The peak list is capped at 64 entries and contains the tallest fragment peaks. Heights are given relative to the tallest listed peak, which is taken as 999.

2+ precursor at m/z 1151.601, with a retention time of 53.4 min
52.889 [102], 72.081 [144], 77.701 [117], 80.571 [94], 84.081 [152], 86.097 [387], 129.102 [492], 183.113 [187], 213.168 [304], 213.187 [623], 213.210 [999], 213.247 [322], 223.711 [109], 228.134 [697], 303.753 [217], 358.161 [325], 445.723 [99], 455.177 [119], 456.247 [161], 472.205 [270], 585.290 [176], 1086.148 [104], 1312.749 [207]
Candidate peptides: {"INIDELKPSAAIQSSMDTQLK": "tentative, 60%"}
Observed mass: 2301.187 Da
What each peak is: b2 (228.134), b4 (456.247), b5 (585.290), y1-H2O (129.102), IDE internal (358.161), NIDE internal (472.205), immonium K-NH3 (84.081), immonium L/I (86.097)

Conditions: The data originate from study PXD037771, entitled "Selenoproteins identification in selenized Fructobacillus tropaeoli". This one is from Fructobacillus tropaeoli. Sample conditions: strain: CRL 2034; material: cell-free extract; medium: MRSf; time: 24 h growth; extract: size-exclusion chromatography selenium peak fraction, trypsin digest. enzyme=trypsin. Setup: Q Exactive HF, HCD.